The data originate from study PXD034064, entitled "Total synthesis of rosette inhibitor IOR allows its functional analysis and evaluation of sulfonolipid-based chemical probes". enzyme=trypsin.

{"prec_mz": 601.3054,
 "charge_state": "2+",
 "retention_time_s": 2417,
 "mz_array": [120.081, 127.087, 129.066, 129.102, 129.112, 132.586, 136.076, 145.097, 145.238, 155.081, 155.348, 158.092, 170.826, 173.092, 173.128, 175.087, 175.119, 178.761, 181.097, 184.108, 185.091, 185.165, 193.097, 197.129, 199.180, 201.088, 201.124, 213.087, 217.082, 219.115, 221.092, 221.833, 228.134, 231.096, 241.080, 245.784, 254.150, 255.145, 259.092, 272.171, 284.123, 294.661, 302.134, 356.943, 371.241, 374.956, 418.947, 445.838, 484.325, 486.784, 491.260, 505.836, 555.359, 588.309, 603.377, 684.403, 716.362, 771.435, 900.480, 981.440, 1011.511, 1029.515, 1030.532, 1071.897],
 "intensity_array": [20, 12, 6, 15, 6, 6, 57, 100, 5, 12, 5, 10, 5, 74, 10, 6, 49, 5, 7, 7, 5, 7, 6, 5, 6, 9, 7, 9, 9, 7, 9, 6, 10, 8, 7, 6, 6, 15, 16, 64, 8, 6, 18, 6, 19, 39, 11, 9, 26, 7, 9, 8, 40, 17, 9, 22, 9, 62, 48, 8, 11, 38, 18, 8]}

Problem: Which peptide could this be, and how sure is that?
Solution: TAEESEALVPR
How sure: secure

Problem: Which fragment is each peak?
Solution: 129.11 -> Imm-R, 145.10 -> a2, 155.08 -> b2-18, 158.09 -> y1-17, 173.09 -> b2, 175.12 -> y1, 197.13 -> internal VP, 201.09 -> internal AE, 217.08 -> internal ES, 231.10 -> internal EE-28, 241.08 -> internal EE-18, 255.15 -> y2-17, 259.09 -> internal EE, 272.17 -> y2, 284.12 -> b3-18, 302.13 -> b3, 371.24 -> y3, 484.33 -> y4, 555.36 -> y5, 684.40 -> y6, 771.44 -> y7, 900.48 -> y8, 1011.51 -> y9-18, 1029.52 -> y9

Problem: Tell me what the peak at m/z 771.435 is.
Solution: m/z 771.435 is due to y7, that is, the last 7 residues (SEALVPR), charge 1+.